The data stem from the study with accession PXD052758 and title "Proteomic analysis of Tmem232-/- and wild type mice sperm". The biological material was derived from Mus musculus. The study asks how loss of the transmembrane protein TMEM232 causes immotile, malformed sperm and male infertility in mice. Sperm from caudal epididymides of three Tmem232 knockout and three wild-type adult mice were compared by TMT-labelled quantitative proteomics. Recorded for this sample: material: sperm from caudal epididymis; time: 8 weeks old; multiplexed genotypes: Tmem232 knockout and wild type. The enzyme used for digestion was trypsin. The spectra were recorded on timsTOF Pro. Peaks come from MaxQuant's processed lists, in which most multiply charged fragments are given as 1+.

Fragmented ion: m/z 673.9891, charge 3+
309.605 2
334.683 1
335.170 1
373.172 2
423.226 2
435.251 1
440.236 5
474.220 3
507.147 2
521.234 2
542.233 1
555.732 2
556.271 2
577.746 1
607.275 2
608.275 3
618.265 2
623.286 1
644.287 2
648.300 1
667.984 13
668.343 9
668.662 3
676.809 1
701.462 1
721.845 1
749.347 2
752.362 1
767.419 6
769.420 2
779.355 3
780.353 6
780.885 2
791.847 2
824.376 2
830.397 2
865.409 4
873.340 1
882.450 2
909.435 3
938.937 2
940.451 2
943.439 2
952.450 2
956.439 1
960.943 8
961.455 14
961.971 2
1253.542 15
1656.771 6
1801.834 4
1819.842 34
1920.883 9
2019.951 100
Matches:
1. VTYVDFLVYDVLDQHR and a calcium ion in place of two protons (+37.947 Da), position not fixed by the fragments (high, 90%)
Source protein: Glutathione S-transferase Mu 2 (Gstm2, P15626)
Residues: 153-168
Protein's organism: Mus musculus
Peak identities: 334.683 = y5^2, 440.236 = y3, 542.233 = y8^2, 648.300 = y10^2, 667.984 = precursor-18^3, 668.343 = y5, 721.845 = y11^2, 767.419 = y6, 779.355 = y12^2, 960.943 = y15^2, 1253.542 = b10, 1656.771 = y13, 1801.834 = y14-18, 1819.842 = y14, 1920.883 = y15, 2019.951 = precursor